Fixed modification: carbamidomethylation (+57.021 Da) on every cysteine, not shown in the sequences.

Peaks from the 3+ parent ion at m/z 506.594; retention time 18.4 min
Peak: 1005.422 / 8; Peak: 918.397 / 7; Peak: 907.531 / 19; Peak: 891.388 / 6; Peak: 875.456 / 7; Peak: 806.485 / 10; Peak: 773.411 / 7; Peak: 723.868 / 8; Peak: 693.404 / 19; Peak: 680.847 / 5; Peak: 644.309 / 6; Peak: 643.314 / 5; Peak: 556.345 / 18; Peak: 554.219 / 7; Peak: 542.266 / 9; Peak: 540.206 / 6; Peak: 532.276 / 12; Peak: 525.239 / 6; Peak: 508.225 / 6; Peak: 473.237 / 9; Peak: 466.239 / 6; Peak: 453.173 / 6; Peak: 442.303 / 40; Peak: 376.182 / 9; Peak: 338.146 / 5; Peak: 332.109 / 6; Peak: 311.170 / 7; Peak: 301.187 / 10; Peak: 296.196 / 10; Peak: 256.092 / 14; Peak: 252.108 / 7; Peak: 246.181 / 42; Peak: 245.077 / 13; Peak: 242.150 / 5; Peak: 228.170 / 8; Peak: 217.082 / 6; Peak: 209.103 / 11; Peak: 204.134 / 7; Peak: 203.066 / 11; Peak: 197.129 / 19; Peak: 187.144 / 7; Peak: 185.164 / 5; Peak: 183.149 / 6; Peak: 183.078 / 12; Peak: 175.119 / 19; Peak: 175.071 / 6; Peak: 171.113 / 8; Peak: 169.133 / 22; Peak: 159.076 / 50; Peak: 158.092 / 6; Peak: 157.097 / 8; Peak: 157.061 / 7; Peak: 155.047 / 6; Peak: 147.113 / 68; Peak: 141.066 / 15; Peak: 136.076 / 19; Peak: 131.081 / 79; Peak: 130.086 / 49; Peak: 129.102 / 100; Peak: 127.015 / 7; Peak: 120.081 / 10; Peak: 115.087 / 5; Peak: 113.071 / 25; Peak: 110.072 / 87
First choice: ASDEAHTIHNPVVK
Assignment confidence: 0.99
Modified residues: none
Elemental formula: C65H104N20O22
Intensity explained: 73%
Source protein: Sec-independent protein translocase protein TatB (tatB, P69426)
Organism: Escherichia coli
Neutral mass: 1516.760 Da
What each peak is: Imm-H 110.072, y1-H2O 129.102, y1-NH3 130.086, a2 131.081, b2-H2O 141.066, y1 147.113, b2 159.076, internal PV-CO 169.133, internal SD-CO 175.071, internal PV 197.129, internal SD 203.066, internal AH 209.103, internal DE-CO 217.082, y2-H2O 228.170, internal DE 245.077, y2 246.181, internal HN 252.108, b3-H2O 256.092, internal PVV 296.196, internal NPV 311.170, internal SDE 332.109, internal EAH 338.146, y4 442.303, internal DEAH 453.173, internal TIHN 466.239, y5 556.345, y6 693.404, y13²⁺ 723.868, y7 806.485, y8 907.531

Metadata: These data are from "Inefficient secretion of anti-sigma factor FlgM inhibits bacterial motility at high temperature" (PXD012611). The sample comes from Escherichia coli. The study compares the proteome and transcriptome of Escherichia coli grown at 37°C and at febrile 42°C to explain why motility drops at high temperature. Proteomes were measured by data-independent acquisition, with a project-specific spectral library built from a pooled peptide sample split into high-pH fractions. The sample: run type: fraction series; material: cells; pool: peptides of all growth temperatures (37°C and 42°C); extract: high pH reversed-phase peptide fraction. The peptides come from proteins digested with trypsin. Note that the instrument was Q Exactive.